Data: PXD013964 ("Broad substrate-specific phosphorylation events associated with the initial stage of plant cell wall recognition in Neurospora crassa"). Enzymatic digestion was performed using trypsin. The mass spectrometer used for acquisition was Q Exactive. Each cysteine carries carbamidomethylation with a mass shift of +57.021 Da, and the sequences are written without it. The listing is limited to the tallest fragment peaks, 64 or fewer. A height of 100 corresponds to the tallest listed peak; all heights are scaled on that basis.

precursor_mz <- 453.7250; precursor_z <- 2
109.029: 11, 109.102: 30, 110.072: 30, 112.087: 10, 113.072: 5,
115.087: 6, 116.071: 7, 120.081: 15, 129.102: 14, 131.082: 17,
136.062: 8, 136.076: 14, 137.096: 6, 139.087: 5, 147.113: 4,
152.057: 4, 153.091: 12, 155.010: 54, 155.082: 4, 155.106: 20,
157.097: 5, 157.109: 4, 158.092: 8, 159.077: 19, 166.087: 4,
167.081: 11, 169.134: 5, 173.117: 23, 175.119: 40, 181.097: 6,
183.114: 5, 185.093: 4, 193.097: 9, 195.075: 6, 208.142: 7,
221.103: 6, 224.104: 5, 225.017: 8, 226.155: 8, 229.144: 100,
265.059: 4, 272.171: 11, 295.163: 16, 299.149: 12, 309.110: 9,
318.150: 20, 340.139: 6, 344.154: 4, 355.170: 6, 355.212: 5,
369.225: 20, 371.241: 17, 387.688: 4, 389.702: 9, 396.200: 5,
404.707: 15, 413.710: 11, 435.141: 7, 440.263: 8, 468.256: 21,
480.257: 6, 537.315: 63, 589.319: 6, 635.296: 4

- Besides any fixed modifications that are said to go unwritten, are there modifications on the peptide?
  Yes; phosphorylation on S5.

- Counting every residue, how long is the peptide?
  Residue count: 8.

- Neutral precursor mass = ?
  905.435 Da. Working: subtract the proton mass 1.00728 from the m/z, then multiply by 2.

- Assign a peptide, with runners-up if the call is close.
  #1 SALPS[Phospho]PVR [99%]

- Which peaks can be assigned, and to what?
  112.087 [imm. R-NH3]; 131.082 [a2]; 157.109 [y1-H2O]; 158.092 [y1-NH3]; 159.077 [b2]; 175.119 [y1]; 318.150 [y5 2+]; 371.241 [y3]; 440.263 [y4-H3PO4]; 537.315 [y5-H3PO4]; 635.296 [y5]

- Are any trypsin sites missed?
  The peptide contains none.

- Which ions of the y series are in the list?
  y1, y3 and y5.

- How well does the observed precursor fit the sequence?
  Calculation gives m/z 453.7259, hence an error of -1.9 ppm.